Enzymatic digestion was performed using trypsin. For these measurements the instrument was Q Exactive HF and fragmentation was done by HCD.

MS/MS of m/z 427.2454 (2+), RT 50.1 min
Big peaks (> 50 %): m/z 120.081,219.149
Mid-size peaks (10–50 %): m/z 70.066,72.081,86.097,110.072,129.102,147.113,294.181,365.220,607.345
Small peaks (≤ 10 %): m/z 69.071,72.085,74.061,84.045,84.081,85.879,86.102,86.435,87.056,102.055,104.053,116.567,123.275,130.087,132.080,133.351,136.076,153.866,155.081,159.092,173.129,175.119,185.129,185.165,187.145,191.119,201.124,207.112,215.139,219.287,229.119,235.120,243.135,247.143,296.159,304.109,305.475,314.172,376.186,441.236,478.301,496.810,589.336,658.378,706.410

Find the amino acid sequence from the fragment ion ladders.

With m/z 427.2454 and charge 2+, the precursor has a neutral mass of 852.476 Da.

We read the y series from the C-terminus, starting from water plus a proton (19.018):
y1 147.113: +128.095 = K
y2 294.181: +147.068 = F
y3 365.220: +71.039 = A
y4 478.301: +113.081 = L/I
y5 607.345: +129.044 = E
y6 706.410: +99.065 = V
Last y ion to MH+: 147.07 = F

b ladder (N-terminus first), start = proton (1.007):
b2 247.143: +246.136 = a gap that fits F + V (order open)
b3 376.186: +129.043 = E

Peptide matched to the spectrum: FVELAFK, computed mass 852.475 Da. The steps do not tell L from I, so the letters chosen there are not shown by the ladders.

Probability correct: 99%
Ion assignments: y1 at 147.113 | y2 at 294.181 | y3 at 365.220 | y4 at 478.301 | y5 at 607.345 | y6 at 706.410 | b2 at 247.143 | b3 at 376.186 | y1-H2O at 129.102 | y1-NH3 at 130.087 | y5-H2O at 589.336 | a2 at 219.149 | internal LA at 185.129 | internal VE-CO at 201.124 | internal EL-CO at 215.139 | internal VE at 229.119 | internal EL at 243.135 | internal ELA-H2O at 296.159 | internal ELA at 314.172 | V immonium at 72.081 | E-H2O immonium at 84.045 | K-NH3 immonium at 84.081 | L/I immonium at 86.097 | E immonium at 102.055 | F immonium at 120.081